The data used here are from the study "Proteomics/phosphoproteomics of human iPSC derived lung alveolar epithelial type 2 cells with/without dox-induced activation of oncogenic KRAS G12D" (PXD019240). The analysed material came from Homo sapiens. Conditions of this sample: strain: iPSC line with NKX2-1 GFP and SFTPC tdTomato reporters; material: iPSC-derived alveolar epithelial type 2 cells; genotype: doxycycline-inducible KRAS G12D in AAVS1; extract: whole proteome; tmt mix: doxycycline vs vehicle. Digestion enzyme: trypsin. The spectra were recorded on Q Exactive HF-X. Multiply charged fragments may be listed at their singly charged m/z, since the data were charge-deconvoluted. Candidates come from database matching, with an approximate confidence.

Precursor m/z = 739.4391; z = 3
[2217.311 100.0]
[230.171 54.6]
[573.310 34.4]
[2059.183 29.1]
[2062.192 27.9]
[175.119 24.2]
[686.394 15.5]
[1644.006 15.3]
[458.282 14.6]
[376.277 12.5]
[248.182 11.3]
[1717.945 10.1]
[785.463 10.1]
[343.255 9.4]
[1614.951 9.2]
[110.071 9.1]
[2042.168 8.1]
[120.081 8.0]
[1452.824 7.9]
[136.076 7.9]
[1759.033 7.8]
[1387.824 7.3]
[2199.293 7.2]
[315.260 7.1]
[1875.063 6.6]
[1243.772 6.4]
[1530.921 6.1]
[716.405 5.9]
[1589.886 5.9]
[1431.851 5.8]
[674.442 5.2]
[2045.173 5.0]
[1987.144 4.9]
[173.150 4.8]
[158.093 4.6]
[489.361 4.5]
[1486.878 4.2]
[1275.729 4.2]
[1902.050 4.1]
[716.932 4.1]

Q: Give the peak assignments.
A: 175.119 is y1 +R | 716.405 is y6 | 1243.772 is y9 +GK(tmt)L | 1431.851 is y11 +ST | 1530.921 is y12 +V | 1644.006 is y13 +L | 1759.033 is y14 +D | 343.255 is b1 +(tmt)-L | 458.282 is b2 +D | 573.310 is b3 +D | 686.394 is b4 +L | 785.463 is b5 +V | 1387.824 is b9 | 1614.951 is b11 +LN | 158.093 is y1-NH3 | 315.260 is a1 | 230.171 is whole tag

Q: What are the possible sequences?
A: (tmt)-LDDLVSTGK(tmt)LNLSQVR, very strong, 99%